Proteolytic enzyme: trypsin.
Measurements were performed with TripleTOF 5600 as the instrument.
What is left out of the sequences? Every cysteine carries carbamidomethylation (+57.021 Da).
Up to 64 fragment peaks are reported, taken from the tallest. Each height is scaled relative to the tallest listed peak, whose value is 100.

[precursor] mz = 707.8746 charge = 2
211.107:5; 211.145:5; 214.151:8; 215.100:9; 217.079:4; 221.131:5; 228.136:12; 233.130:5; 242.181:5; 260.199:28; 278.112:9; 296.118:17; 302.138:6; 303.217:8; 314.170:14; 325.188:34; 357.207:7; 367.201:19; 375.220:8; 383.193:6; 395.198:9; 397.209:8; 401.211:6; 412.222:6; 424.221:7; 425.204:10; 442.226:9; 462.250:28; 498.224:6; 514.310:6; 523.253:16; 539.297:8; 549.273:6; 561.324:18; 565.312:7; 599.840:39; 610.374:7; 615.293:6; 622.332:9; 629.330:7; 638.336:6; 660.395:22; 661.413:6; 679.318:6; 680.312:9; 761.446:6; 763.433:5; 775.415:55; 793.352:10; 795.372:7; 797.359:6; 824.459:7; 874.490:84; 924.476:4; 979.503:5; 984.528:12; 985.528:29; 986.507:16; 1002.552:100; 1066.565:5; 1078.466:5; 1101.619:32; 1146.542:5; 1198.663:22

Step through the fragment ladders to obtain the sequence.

With m/z 707.8746 and charge 2+, the precursor has a neutral mass of 1413.735 Da.

y series | from C-terminus | start H2O + H+ (19.018):
y2 260.199: +241.181 = tentatively K + L/I, order unknown
y3 375.220: +115.021 = D
y4 462.250: +87.030 = S
y5 561.324: +99.074 = V
y6 660.395: +99.071 = V
y7 775.415: +115.020 = D
y8 874.490: +99.075 = V
y9 1002.552: +128.062 = Q
y10 1101.619: +99.067 = V
y11 1198.663: +97.044 = P
Delta (MH+ - last y): 216.08 = tentatively D + T, or E + S, order unknown

That gives [216.08 Da]PVQVDVVSD[241.181 Da]; these steps do not settle the rest.

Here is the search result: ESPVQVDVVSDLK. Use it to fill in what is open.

216.08: ES, 216.075 by calculation
241.181: LK, 241.179 by calculation
Whole peptide: calculated 1413.735 Da, measured 1413.735.

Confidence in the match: firm, 99%
Identified fragments: b_2 = 217.079 | int. VQ = 228.136 | y_2 = 260.199 | b_3-H2O = 296.118 | int. VDV = 314.170 | int. PVQ = 325.188 | y_3-H2O = 357.207 | y_3 = 375.220 | b_4-H2O = 395.198 | int. SPVQ = 412.222 | y_4 = 462.250 | b_5-H2O = 523.253 | y_5 = 561.324 | y_11 2+ = 599.840 | b_6-H2O = 622.332 | y_6 = 660.395 | y_7 = 775.415 | y_8 = 874.490 | y_9-H2O = 984.528 | y_9-NH3 = 985.528 | y_9 = 1002.552 | y_10 = 1101.619 | y_11 = 1198.663